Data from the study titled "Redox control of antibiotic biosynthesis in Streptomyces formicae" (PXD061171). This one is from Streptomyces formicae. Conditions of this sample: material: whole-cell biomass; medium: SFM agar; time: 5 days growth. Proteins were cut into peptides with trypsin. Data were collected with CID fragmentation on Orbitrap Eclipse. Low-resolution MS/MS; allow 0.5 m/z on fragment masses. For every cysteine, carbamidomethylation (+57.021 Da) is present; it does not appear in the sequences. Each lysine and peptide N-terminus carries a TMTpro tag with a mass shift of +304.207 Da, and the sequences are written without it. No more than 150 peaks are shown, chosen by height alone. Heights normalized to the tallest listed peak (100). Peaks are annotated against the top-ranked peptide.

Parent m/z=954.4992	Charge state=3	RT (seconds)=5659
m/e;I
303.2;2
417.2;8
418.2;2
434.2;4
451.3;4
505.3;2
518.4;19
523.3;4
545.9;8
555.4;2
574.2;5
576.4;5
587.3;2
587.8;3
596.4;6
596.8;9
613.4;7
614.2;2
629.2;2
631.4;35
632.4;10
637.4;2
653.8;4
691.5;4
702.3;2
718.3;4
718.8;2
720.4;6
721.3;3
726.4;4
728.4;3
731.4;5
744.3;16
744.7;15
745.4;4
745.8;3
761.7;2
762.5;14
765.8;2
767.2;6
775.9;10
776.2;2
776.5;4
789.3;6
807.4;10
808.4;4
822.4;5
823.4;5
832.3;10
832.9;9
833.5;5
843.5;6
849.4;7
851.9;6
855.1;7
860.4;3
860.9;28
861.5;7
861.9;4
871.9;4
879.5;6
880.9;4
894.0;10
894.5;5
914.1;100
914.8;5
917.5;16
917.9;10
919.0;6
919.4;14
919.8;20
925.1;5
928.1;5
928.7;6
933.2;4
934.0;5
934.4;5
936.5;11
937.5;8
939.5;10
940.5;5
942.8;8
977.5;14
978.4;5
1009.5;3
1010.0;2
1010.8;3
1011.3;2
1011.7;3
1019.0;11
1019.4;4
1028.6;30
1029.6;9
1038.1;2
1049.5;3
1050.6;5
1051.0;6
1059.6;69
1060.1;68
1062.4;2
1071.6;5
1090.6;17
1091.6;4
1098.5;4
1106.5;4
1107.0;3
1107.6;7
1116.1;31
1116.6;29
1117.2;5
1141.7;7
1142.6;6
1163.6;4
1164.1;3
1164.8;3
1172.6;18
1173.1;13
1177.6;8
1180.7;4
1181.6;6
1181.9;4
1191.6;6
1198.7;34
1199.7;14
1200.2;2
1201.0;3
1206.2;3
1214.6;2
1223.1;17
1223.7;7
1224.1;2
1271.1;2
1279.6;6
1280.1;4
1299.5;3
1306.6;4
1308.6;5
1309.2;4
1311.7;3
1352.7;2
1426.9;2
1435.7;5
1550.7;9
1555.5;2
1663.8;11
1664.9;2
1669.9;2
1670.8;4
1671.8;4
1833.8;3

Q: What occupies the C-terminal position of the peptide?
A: The residue is arginine (R).

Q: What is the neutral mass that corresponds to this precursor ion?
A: Neutral mass: 2860.476 Da; formula: (m/z − 1.00728) × 3.

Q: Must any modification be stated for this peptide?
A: No reportable modification.

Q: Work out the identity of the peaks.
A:
303.2 → y3 +GAR
417.2 → y4 +N
518.4 → y5 +T
631.4 → y6 +L
843.5 → y8 +VI
1028.6 → y10 +AN
1141.7 → y11 +L
1198.7 → y12 +G
1426.9 → y14 +DI
505.3 → b2 +EA
576.4 → b3 +A
691.5 → b4 +D
762.5 → b5 +A
849.4 → b6 +S
977.5 → b7 +Q
1090.6 → b8 +L
545.9 → b8 2+
1191.6 → b9 +T
1306.6 → b10 +D
1435.7 → b11 +E
1550.7 → b12 +D
775.9 → b12 2+
1663.8 → b13 +I
832.3 → b13 2+
860.9 → b14 2+ +G
917.5 → b15 2+ +L
1059.6 → b18 2+ +ANV
1116.1 → b19 2+ +I
1172.6 → b20 2+ +L
1223.1 → b21 2+ +T
613.4 → y6-H2O
726.4 → y7-H2O
939.5 → y9-H2O
744.3 → y7 or b5-H2O
418.2 → y4 isotope
614.2 → y6-H2O isotope
632.4 → y6 isotope
978.4 → b7 isotope
1029.6 → y10 isotope
1091.6 → b8 isotope
1142.6 → y11 isotope
1199.7 → y12 isotope
1664.9 → b13 isotope

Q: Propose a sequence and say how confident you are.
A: EAADASQLTDEDIGLANVILTNGAR
Assignment confidence: confident, 99%
Not ruled out: none in contention

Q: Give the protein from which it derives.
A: Pup ligase PafA-like protein (KY5_1449c, A0A291Q4P5), residues 67 to 91.